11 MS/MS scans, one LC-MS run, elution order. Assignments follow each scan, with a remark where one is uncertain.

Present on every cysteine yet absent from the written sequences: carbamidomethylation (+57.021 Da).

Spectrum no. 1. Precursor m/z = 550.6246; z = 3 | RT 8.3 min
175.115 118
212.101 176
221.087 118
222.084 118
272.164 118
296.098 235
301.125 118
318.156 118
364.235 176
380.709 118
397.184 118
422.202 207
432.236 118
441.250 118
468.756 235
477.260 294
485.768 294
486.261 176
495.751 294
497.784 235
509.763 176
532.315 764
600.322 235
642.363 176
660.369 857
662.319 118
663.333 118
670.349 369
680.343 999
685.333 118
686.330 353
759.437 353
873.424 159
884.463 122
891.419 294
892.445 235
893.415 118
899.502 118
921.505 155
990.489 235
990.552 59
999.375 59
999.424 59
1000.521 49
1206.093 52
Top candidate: LLHDSNPNVQSQAVK (confidence 90%)
Bond coverage: 5 of 14 | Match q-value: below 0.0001 | Stretches of unproven order: L1-H3, D4-N6, P7-N8, S11-K15
Interpreted peaks:
mz,ion
212.101,internal NP
364.235,b3
477.260,y9-NH3^2
485.768,y9^2
495.751,b9^2
532.315,y5
642.363,y6-H2O
660.369,y6
662.319,b6-H2O
680.343,b6
759.437,y7
873.424,b8-H2O
891.419,b8
990.489,b9

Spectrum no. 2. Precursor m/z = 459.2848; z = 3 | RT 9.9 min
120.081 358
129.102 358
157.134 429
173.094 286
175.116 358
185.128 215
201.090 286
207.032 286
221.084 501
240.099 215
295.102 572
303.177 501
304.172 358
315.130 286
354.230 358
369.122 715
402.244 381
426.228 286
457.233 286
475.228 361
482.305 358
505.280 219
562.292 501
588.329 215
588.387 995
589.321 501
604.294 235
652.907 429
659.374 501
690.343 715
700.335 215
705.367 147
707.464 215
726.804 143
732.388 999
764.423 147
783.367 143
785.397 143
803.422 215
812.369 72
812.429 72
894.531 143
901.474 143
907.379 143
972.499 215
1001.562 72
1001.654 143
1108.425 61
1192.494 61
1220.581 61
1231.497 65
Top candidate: AENLIKPKPPIR (confidence 99%)
Bond coverage: 6 of 11 | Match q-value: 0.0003 | Stretches of unproven order: L4-K6, P7-K8, P9-I11
Interpreted peaks:
mz,ion
173.094,a2
175.116,y1
201.090,b2
315.130,b3
354.230,y6^2
482.305,y4
588.387,y10^2
652.907,y11^2
707.464,y6
894.531,b8

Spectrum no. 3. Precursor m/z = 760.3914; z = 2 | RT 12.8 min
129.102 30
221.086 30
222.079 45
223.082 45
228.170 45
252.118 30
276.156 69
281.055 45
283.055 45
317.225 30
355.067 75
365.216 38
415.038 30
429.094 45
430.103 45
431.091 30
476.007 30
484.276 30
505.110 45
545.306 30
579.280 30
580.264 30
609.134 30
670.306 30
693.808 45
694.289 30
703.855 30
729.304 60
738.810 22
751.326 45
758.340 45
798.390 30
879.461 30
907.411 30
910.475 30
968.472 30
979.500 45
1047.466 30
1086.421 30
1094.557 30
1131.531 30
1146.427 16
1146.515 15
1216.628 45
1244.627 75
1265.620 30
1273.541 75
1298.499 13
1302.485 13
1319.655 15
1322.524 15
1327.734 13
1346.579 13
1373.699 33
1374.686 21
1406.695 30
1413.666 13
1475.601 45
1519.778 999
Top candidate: LSDDGNRPIYLEK (confidence 90%)
Bond coverage: 7 of 12 | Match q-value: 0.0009 | Stretches of unproven order: G5-R7, P8-I9, E12-K13
Interpreted peaks:
mz,ion
129.102,y1-H2O
276.156,y2
545.306,y9^2
703.855,y12^2
758.340,b7
968.472,b9
1131.531,b10
1216.628,a11
1244.627,b11
1319.655,y11
1406.695,y12
1519.778,precursor

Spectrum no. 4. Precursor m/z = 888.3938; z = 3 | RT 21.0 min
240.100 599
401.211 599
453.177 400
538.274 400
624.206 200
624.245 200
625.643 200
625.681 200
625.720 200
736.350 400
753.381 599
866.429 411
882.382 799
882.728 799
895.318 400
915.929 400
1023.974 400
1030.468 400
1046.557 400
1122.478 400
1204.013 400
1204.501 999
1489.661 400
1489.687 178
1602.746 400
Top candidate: QQGDSTSEDILSEDEYLSQHPER (confidence 90%)
Bond coverage: 6 of 22 | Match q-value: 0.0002 | Stretches of unproven order: Q1-T6, S7-E8, D9-I10, S12-Q19, P21-R23
Interpreted peaks:
mz,ion
240.100,b2-NH3
401.211,y3
538.274,y4
736.350,y6-NH3
882.382,precursor-H2O^3
882.728,precursor-NH3^3
915.929,y15^2
1023.974,y17^2
1489.661,y12
1602.746,y13

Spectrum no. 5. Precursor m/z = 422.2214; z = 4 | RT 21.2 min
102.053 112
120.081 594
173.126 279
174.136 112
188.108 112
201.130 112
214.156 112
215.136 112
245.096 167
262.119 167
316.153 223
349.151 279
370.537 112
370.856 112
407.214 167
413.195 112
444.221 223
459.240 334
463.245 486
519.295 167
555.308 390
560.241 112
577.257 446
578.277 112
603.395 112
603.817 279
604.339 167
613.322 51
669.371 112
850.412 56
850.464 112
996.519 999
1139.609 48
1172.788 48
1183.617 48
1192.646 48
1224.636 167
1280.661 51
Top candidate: FNSLDLAERLENHK (confidence 90%)
Bond coverage: 6 of 13 | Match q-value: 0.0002 | Stretches of unproven order: F1-N2, E8-K14
Interpreted peaks:
mz,ion
120.081,imm(F)
245.096,b2-NH3
262.119,b2
316.153,internal SLD
349.151,b3
370.537,y9^3
444.221,b4-H2O
463.245,y7^2
555.308,y9^2
560.241,b5-NH3
577.257,b5
603.817,y10-H2O^2
669.371,y11^2
996.519,y8
1224.636,y10

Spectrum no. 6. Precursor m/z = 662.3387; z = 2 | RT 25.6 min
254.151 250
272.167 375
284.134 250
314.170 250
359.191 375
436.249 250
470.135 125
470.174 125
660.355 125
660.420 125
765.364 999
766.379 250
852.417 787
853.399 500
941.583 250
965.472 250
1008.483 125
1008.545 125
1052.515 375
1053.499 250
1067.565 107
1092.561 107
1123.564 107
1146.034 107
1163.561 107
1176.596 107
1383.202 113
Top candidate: GTLSLSPFSMQR (confidence 90%)
Bond coverage: 4 of 11 | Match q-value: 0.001 | Stretches of unproven order: G1-L3, P7-R12
Interpreted peaks:
mz,ion
254.151,b3-H2O
359.191,b4
765.364,y6
852.417,y7
965.472,y8
1052.515,y9

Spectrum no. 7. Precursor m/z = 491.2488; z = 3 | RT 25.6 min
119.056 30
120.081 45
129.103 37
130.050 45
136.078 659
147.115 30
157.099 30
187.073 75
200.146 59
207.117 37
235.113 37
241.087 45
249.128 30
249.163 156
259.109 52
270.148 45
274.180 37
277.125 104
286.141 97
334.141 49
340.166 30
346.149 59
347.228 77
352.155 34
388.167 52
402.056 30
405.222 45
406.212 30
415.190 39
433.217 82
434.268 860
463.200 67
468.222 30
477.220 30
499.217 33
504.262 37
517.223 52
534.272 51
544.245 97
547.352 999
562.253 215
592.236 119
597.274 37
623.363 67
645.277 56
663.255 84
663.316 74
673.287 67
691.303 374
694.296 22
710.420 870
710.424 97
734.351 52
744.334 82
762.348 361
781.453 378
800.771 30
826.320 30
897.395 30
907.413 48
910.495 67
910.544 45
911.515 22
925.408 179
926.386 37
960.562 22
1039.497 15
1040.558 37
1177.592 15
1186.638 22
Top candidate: VGEFEEAYISSLK (confidence 99%)
Bond coverage: 10 of 12 | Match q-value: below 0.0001 | Stretches of unproven order: V1-G2, S11-L12
Interpreted peaks:
mz,ion
120.081,imm(F)
129.103,a2
136.078,imm(Y)
147.115,y1
157.099,b2
187.073,internal GE
207.117,internal AY-CO
235.113,internal AY
274.180,y5^2
286.141,b3
347.228,y3
433.217,b4
434.268,y4
544.245,b5-H2O
547.352,y5
562.253,b5
673.287,b6-H2O
691.303,b6
710.420,y6
734.351,a7
744.334,b7-H2O
762.348,b7
781.453,y7
907.413,b8-H2O
910.495,y8
925.408,b8
1186.638,y10

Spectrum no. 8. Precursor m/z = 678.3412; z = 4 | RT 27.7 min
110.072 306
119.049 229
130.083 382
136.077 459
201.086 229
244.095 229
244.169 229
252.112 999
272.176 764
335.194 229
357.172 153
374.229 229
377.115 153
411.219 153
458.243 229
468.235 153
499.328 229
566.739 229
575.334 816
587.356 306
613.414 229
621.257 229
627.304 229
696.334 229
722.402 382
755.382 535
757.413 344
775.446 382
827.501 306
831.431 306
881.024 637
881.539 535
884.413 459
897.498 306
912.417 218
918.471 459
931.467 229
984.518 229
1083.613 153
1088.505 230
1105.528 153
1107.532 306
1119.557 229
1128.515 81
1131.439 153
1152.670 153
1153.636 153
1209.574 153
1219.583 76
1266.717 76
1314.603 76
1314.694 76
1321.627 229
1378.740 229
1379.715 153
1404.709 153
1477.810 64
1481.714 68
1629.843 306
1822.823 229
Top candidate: NHPLLLSLGADHVFDYSDENVVQK (confidence 90%)
Bond coverage: 8 of 23 | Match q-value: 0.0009 | Stretches of unproven order: N1-H2, P3-L5, L6-S7, G9-D15, D18-E19, N20-K24
Interpreted peaks:
mz,ion
110.072,imm(H)
136.077,imm(Y)
244.095,internal GAD
252.112,b2
575.334,b5
587.356,y5
627.304,b17^3
775.446,b7
831.431,y7
918.471,y8
931.467,b17-H2O^2
1209.574,b22-H2O^2
1629.843,b15
1822.823,y16

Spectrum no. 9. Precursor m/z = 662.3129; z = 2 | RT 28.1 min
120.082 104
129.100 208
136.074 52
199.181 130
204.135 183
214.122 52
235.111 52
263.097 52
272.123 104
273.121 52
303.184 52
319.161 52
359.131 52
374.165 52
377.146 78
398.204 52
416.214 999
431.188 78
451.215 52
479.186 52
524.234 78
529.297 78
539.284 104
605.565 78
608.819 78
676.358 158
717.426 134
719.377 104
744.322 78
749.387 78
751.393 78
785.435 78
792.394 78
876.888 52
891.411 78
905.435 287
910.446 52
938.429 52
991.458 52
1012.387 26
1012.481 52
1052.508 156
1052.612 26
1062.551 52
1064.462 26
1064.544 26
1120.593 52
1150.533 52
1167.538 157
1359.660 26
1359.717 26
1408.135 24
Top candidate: GVDFNDFIPDGK (confidence 99%)
Bond coverage: 8 of 11 | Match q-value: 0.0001 | Stretches of unproven order: G1-V2, N5-D6, G11-K12
Interpreted peaks:
mz,ion
120.082,imm(F)
129.100,a2
204.135,y2
272.123,b3
319.161,y3
377.146,internal DFN
398.204,y4-H2O
416.214,y4
529.297,y5
676.358,y6
905.435,y8
1052.508,y9
1167.538,y10

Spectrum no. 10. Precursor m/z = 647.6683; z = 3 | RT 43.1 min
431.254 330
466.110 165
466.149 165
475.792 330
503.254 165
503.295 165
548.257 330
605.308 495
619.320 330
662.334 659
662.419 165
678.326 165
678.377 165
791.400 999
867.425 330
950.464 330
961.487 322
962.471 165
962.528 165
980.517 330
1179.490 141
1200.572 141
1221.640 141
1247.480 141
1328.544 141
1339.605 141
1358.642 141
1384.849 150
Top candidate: IALASEFFTAVEGPFWR (confidence 60%); else none of these (confidence 40%)
Interpreted peaks:
mz,ion
605.308,y4
662.334,y5
961.487,y8
980.517,b9

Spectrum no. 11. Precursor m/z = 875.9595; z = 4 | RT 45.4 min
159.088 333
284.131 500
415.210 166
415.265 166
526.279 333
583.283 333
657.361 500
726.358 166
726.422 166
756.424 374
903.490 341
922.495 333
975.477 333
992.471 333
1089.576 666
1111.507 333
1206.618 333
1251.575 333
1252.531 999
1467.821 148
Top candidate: IFEEGDTSLPSKLVSDLVGPEVVWFVNEPAVK (confidence 60%); else none of these (confidence 40%)
Interpreted peaks:
mz,ion
526.279,y5-NH3
657.361,y6
756.424,y7
903.490,y8
992.471,b9
1089.576,y9
1206.618,b23^2

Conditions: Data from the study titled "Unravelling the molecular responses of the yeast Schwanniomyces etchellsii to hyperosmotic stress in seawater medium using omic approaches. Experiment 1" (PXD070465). Schwanniomyces etchellsii was grown in freshwater-based (YPD) or seawater-based (SW-YPD) medium and sampled at different growth stages. Proteomes were compared to find molecular features behind its halotolerance. Recorded for this sample: organism: Schwanniomyces etchellsii; strain: CECT 11406; material: yeast cells. The protein sample was treated with trypsin for digestion. Instrument for these spectra: TripleTOF 6600+.